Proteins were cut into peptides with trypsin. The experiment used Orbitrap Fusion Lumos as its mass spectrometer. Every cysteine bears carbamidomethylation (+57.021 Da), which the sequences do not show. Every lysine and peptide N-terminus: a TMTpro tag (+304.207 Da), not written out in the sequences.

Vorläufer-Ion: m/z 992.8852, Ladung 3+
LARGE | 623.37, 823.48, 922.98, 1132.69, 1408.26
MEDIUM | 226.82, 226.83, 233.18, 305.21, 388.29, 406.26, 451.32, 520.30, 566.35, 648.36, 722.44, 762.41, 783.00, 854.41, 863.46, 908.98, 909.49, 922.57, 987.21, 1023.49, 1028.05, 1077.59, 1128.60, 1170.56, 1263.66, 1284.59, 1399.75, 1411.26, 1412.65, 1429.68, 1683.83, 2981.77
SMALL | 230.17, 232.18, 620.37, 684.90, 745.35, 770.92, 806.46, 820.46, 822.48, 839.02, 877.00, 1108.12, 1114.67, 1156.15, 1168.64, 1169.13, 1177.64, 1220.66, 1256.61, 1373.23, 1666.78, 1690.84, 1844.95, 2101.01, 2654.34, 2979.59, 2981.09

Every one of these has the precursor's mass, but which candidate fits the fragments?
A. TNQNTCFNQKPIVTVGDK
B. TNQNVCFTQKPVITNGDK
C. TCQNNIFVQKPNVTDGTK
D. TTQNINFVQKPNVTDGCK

A, namely TNQNTCFNQKPIVTVGDK.

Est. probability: 0.99
Explained peaks: y1 (451.32), y2 (566.35), y3 (623.37), y4 (722.44), y5 (823.48), y6 (922.57), y8 (1132.69), y9++ (783.00), y14++ (1108.12), b1 (406.26), b2 (520.30), b3 (648.36), b4 (762.41), b5 (863.46), b6 (1023.49), b7 (1170.56), b8 (1284.59), b9 (1412.65), b10 (1844.95), b10++ (922.98), b12++ (1028.05), b13++ (1077.59), b15++ (1177.64), b17++ (1263.66), y5-NH3 (806.46), y8-H2O (1114.67), y15-H2O++ (1156.15), y16-NH3++ (1220.66), b15-H2O++ (1168.64), b15-NH3++ (1169.13), a3 (620.37), prec-NH3+++ (987.21), int FNQK (822.48), intact tag (305.21)